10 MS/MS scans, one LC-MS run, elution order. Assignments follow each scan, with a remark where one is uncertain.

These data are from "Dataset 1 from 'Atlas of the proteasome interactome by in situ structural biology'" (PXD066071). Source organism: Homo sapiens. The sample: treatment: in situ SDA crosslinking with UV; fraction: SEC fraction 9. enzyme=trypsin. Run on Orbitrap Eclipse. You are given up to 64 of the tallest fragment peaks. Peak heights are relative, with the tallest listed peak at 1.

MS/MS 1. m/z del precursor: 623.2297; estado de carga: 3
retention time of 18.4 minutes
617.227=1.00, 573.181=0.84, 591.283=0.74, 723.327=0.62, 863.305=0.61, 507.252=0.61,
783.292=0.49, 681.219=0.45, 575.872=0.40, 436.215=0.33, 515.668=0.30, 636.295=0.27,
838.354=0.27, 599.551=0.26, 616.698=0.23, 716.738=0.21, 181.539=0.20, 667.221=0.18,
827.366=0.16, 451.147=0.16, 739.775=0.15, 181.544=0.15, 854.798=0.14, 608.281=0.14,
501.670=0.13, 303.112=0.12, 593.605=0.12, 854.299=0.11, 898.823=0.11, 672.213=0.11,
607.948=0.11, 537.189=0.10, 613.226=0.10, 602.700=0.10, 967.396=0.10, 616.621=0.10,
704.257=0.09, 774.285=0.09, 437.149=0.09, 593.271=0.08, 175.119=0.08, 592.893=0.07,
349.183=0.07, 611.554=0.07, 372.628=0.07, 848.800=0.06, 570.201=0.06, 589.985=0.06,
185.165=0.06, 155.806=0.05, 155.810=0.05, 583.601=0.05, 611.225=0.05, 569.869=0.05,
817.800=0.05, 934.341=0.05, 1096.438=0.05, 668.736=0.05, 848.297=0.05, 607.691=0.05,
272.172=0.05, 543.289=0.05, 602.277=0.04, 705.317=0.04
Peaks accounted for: {"parent-H2O³⁺": 617.227, "y7": 723.327, "y16²⁺": 863.305, "y5": 507.252, "y15²⁺": 783.292, "y16³⁺": 575.872, "y4": 436.215, "y6": 636.295, "y8": 838.354, "y17³⁺": 599.551, "y14²⁺": 739.775, "y16-NH3²⁺": 854.798, "b3": 303.112, "y16-H2O²⁺": 854.299, "y17²⁺": 898.823, "y9": 967.396, "y13²⁺": 704.257, "y15-H2O²⁺": 774.285, "y1": 175.119, "y3": 349.183, "parent²⁺": 934.341, "y12²⁺": 668.736, "y7-H2O": 705.317}
Candidate: AAC[Carbamidomethyl]SAAAMEEDSEASSSR and a calcium ion in place of two protons (+37.947 Da), position not fixed by the fragments
Confidence: strong
Other candidates: none

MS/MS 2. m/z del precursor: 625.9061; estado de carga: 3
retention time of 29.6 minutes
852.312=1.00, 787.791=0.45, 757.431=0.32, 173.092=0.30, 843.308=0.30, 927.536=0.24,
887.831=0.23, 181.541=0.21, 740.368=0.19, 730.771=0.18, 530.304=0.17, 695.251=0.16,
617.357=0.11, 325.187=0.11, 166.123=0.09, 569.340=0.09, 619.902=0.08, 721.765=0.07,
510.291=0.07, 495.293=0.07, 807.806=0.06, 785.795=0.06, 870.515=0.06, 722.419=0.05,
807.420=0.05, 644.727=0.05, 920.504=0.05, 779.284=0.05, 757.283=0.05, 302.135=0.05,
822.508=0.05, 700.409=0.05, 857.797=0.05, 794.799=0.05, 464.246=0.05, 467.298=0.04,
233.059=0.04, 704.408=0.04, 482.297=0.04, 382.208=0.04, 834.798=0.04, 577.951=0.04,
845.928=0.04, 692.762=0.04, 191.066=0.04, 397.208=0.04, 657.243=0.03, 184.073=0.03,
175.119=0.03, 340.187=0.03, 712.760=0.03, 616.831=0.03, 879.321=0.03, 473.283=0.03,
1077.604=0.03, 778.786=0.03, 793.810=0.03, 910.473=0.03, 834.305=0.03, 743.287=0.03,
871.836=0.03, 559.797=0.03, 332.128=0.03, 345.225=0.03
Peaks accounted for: {"b2": 173.092, "parent-H2O³⁺": 619.902, "b3": 302.135, "y2": 191.066}
Candidate: TAENATSGETLEENEAGD with a calcium ion in place of two protons (+37.947 Da) (unlocalised)
Confidence: weak
Other candidates: none

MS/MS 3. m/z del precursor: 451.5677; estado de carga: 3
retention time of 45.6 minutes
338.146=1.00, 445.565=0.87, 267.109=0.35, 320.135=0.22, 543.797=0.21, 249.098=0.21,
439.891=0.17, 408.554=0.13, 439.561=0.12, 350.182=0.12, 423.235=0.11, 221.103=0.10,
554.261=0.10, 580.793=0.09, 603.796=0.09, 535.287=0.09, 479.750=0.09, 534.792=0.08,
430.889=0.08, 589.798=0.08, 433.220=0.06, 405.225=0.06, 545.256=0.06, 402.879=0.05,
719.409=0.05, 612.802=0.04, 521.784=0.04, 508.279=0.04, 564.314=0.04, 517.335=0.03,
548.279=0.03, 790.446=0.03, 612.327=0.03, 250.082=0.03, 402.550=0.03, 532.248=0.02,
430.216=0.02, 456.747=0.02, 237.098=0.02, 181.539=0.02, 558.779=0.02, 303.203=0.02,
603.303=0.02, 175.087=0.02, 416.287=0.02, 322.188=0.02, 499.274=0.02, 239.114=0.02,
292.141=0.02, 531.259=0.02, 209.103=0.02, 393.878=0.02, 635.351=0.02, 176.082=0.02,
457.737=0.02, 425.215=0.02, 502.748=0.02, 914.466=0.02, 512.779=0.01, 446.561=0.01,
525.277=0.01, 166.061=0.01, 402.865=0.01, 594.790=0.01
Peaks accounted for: none
Candidate: unassigned

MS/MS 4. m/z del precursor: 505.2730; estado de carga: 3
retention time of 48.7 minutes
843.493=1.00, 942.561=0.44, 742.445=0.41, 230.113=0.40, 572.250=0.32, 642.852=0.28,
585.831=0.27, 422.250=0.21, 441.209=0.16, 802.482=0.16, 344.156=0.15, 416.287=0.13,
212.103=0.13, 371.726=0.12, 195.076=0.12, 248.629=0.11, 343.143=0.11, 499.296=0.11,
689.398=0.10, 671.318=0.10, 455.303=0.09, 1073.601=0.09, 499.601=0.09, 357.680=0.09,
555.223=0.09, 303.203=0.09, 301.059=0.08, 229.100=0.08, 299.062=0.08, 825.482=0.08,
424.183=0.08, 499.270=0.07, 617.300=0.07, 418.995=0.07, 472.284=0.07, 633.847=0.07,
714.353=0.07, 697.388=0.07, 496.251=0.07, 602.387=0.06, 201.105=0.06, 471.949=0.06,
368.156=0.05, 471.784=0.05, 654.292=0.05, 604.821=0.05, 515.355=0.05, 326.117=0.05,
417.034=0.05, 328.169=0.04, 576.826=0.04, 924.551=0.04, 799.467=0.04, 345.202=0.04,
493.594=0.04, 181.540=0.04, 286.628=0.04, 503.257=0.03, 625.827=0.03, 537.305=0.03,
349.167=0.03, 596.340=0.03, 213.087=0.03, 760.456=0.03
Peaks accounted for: {"y9": 843.493, "y10": 942.561, "y8": 742.445, "b2": 230.113, "b5": 572.250, "y13²⁺": 642.852, "y12²⁺": 585.831, "y9²⁺": 422.250, "b4": 441.209, "b3": 344.156, "y4": 416.287, "b2-H2O": 212.103, "y8²⁺": 371.726, "int. NPM": 343.143, "b6": 671.318, "y11": 1073.601, "parent-NH3³⁺": 499.601, "b5-NH3": 555.223, "y3": 303.203, "int. PM": 229.100, "y9-H2O": 825.482, "b4-NH3": 424.183, "parent-H2O³⁺": 499.270, "y13-H2O²⁺": 633.847, "y6": 602.387, "int. PM-CO": 201.105, "y10²⁺": 471.784, "b6-NH3": 654.292, "y5": 515.355, "int. PMV": 328.169, "y12-H2O²⁺": 576.826, "y10-H2O": 924.551, "y11²⁺": 537.305, "b2-NH3": 213.087}
Candidate: TQNPMVTGT[Dehydrated]SVLGVK
Confidence: strong
Other candidates: none

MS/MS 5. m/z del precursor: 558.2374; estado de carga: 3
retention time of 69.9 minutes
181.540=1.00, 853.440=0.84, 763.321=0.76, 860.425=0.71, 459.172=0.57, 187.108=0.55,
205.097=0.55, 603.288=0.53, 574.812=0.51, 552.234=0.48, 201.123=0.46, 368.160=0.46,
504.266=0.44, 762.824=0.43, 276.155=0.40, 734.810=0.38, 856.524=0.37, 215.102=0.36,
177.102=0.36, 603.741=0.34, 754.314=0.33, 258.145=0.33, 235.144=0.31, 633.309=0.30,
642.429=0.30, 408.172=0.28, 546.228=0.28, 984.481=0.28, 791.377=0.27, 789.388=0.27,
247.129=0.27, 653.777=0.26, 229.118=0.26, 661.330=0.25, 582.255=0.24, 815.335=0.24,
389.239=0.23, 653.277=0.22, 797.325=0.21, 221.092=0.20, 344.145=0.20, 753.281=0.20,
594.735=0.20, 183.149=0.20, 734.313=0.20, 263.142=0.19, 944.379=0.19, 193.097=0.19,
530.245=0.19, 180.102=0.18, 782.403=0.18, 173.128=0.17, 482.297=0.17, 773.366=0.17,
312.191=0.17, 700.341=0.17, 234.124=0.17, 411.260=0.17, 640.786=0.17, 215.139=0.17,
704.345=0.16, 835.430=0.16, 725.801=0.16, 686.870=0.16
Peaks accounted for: {"y13²⁺": 763.321, "b2": 205.097, "parent-H2O³⁺": 552.234, "b3": 368.160, "y4": 504.266, "y2": 276.155, "y12²⁺": 734.810, "a2": 177.102, "y10²⁺": 603.741, "y13-H2O²⁺": 754.314, "y2-H2O": 258.145, "y5": 633.309, "y9²⁺": 546.228, "y7": 791.377, "y11²⁺ isotope": 653.777, "b5": 582.255, "y3": 389.239, "y11²⁺": 653.277, "y10-H2O²⁺": 594.735, "y8": 944.379, "y7-H2O": 773.366, "y6": 704.345, "y12-H2O²⁺": 725.801}
Candidate: FGYVDFESAEDLEK, carrying an aluminium ion in place of three protons (+23.958 Da) at an undetermined site
Confidence: strong
Other candidates: none

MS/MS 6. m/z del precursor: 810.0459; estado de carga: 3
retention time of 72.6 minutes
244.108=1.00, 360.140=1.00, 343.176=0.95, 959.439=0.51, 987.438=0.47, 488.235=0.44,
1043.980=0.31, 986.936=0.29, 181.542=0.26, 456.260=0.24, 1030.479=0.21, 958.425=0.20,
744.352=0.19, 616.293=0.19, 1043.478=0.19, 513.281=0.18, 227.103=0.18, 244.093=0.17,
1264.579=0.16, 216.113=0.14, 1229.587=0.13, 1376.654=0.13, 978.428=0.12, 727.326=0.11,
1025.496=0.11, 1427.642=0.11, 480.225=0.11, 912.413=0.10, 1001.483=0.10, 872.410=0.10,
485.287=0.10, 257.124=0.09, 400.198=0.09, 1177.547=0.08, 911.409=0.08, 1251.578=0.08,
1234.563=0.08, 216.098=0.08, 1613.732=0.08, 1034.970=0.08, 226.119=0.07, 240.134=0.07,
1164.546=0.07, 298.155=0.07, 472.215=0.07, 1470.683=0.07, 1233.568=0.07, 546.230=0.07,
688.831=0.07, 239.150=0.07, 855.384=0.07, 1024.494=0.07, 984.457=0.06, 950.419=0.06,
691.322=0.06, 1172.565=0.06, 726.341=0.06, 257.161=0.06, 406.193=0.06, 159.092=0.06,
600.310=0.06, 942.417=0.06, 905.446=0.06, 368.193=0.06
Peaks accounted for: {"b2": 244.108, "y3": 360.140, "b3": 343.176, "y8": 959.439, "y17²⁺ isotope": 987.438, "y4": 488.235, "y18²⁺ isotope": 1043.980, "y17²⁺": 986.936, "b4": 456.260, "y9": 1030.479, "y16²⁺": 958.425, "y6": 744.352, "y5": 616.293, "y18²⁺": 1043.478, "b5": 513.281, "int. PE": 227.103, "y11": 1264.579, "a2": 216.113, "y17-NH3²⁺": 978.428, "y6-NH3": 727.326, "y12": 1427.642, "y8²⁺": 480.225, "b9": 1001.483, "y7": 872.410, "a5": 485.287, "int. QQ": 257.124, "y10": 1177.547, "b11": 1251.578, "b11-H2O isotope": 1234.563, "int. SQ": 216.098, "y18-NH3²⁺": 1034.970, "b10": 1164.546, "int. SQQQ": 472.215, "b11-H2O": 1233.568, "y7-NH3": 855.384, "b9-NH3": 984.457, "y6-H2O": 726.341, "int. QK": 257.161, "imm. W": 159.092, "y8-NH3": 942.417}
Candidate: GWVLGPNNYYSFASQQQKPED
Confidence: very strong
Other candidates: none

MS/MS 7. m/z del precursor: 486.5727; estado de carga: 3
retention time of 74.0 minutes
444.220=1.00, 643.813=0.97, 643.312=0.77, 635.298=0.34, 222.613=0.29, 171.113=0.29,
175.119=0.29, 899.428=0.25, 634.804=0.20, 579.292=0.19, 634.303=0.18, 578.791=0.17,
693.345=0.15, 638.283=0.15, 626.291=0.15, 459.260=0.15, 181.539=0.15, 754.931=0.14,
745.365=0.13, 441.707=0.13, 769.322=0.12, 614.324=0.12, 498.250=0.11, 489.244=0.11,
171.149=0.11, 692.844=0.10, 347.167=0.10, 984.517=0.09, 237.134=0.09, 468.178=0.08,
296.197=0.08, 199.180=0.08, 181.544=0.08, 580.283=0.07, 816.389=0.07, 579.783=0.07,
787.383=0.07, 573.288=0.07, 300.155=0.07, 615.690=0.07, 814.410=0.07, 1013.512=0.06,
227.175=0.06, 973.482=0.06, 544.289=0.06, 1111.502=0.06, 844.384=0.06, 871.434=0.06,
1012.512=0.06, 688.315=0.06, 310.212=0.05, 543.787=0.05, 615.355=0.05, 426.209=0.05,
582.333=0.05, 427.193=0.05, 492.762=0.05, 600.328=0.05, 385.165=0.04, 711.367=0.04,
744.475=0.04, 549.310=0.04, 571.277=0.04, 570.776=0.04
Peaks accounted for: none
Candidate: unidentified

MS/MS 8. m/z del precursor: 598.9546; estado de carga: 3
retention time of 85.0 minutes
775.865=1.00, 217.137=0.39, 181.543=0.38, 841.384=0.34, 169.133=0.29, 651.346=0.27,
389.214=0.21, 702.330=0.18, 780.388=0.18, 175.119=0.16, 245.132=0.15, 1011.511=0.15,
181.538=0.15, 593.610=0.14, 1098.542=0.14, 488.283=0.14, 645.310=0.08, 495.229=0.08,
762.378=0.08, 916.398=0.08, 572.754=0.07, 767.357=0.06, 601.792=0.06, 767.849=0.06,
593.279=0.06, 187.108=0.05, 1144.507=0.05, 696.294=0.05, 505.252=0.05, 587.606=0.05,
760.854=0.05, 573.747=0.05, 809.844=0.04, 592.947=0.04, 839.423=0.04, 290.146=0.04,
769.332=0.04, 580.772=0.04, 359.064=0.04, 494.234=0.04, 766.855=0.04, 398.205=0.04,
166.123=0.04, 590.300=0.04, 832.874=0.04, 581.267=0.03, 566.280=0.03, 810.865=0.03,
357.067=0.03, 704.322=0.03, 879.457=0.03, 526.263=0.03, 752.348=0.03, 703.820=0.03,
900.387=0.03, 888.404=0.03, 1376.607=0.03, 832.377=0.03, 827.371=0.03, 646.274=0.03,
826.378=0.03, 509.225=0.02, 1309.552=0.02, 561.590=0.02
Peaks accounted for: none
Candidate: not identified

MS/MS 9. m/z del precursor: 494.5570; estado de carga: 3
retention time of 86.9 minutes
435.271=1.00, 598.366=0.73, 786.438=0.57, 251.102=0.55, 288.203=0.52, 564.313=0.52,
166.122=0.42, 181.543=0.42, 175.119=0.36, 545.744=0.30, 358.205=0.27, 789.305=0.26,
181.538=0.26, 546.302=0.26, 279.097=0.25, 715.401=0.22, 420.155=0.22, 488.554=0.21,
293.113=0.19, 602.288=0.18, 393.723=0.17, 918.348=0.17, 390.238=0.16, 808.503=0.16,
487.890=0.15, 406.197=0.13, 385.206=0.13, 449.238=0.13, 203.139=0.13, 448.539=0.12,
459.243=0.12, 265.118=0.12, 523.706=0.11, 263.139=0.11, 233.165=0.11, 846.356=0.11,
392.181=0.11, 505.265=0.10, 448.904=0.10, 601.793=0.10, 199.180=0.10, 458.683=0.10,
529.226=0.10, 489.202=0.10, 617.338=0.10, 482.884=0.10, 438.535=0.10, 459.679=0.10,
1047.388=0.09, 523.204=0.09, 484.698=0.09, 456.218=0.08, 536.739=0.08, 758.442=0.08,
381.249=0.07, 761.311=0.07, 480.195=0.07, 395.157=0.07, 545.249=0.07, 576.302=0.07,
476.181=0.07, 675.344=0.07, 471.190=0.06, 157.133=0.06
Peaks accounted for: {"y3": 435.271, "a2": 251.102, "y2": 288.203, "y4": 564.313, "y1": 175.119, "y8²⁺": 545.744, "b6": 789.305, "y4-H2O": 546.302, "b2": 279.097, "parent-H2O³⁺": 488.554, "y9²⁺": 602.288, "b7": 918.348, "int. YLL": 390.238, "y6": 846.356, "b3": 392.181, "b4": 505.265, "y7²⁺": 489.202, "b8": 1047.388, "y8-H2O²⁺": 536.739, "a6": 761.311, "y7-H2O²⁺": 480.195, "y5-H2O": 675.344}
Candidate: DYLLMEEEFIR with an aluminium ion in place of three protons (+23.958 Da); the site is not settled
Confidence: strong
Other candidates: none

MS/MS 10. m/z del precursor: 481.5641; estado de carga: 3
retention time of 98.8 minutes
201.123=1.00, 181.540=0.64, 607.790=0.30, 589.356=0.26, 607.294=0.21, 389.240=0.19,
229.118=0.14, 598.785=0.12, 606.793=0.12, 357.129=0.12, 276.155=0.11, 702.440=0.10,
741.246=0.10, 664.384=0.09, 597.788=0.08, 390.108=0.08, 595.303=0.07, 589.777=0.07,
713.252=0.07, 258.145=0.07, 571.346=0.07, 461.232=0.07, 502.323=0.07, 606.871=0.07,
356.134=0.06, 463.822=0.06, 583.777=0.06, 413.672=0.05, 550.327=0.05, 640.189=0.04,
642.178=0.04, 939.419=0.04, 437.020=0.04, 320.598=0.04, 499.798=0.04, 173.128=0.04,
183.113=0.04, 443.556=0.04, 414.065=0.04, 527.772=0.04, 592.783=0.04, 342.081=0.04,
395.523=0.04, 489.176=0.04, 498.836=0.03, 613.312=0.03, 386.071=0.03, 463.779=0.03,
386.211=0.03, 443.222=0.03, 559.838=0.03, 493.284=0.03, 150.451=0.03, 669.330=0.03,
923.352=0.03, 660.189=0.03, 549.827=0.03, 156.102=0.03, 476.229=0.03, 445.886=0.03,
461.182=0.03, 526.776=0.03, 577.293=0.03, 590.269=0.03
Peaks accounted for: {"a2": 201.123, "y10²⁺": 607.790, "y5": 589.356, "y3": 389.240, "b2": 229.118, "y10-H2O²⁺": 598.785, "y2": 276.155, "y6": 702.440, "b6": 741.246, "a6": 713.252, "y2-H2O": 258.145, "y5-H2O": 571.346, "y4": 502.323, "b5": 642.178, "y11³⁺ isotope": 443.556, "int. C[Carbamidomethyl]ND[Cation:Al]": 414.065, "y9²⁺": 527.772, "y11³⁺": 443.222, "b8-H2O": 923.352}
Candidate: DIC[Carbamidomethyl]NDVLSLLEK plus an aluminium ion in place of three protons (+23.958 Da), site not determined
Confidence: strong
Other candidates: none